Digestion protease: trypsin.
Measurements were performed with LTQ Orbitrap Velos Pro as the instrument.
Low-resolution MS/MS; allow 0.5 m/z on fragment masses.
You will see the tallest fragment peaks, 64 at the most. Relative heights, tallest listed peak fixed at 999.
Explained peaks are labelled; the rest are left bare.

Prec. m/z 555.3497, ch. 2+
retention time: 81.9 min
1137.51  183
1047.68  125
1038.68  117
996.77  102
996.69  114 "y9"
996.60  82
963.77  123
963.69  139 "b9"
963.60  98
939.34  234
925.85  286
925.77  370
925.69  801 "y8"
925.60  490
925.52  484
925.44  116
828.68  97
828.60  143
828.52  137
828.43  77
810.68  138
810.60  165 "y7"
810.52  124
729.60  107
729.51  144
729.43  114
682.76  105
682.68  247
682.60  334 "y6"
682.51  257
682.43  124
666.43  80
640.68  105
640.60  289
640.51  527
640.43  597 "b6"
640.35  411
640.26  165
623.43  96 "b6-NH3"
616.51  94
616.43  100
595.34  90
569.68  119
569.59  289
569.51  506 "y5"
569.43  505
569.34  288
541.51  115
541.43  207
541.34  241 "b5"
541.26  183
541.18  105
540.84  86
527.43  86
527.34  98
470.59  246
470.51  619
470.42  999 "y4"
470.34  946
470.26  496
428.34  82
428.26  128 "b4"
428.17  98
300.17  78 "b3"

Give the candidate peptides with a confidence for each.
IADQLVPLLK (confidence 99%)

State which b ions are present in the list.
b3, b4, b5, b6 and b9.

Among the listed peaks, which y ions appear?
y4, y5, y6, y7, y8 and y9.